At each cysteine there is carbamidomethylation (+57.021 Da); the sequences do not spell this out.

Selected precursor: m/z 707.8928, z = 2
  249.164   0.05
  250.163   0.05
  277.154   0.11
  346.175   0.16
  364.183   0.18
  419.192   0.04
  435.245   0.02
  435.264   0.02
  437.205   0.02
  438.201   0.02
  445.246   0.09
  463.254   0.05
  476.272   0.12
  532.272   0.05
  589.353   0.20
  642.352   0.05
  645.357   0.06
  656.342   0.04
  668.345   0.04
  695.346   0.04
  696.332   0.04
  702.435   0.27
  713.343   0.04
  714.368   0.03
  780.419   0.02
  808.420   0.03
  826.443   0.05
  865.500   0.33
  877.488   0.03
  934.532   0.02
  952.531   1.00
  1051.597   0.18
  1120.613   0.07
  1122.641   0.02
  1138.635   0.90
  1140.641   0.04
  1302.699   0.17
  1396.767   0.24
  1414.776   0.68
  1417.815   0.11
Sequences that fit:
#1 LYSVSYLLK[hydroxyisobutyryl]DK 90%
Modified residues: hydroxyisobutyrylation on K9
Molecular formula: C67H107N13O20
Monoisotopic mass: 1413.7755 Da
Explained intensity: 82%
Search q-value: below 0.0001
Protein's organism: Mus musculus
Stretches of unproven order: L1-Y2, K9-K11
Matched peaks: 249.164 a2+, 277.154 b2+, 346.175 b3-H2O+, 364.183 b3+, 445.246 b4-H2O+, 463.254 b4+, 476.272 y3+, 532.272 b5-H2O+, 589.353 y4+, 642.352 y10-H2O++, 695.346 b6-H2O+, 702.435 y5+, 713.343 b6+, 808.420 b7-H2O+, 826.443 b7+, 865.500 y6+, 934.532 y7-H2O+, 952.531 y7+, 1051.597 y8+, 1120.613 y9-H2O+, 1138.635 y9+, 1414.776 prec+

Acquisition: Origin (species): Mus musculus. The protease used was trypsin. The instrument in this experiment was timsTOF Pro. Where isotope peaks gave a fragment's charge, it was converted to its singly charged m/z.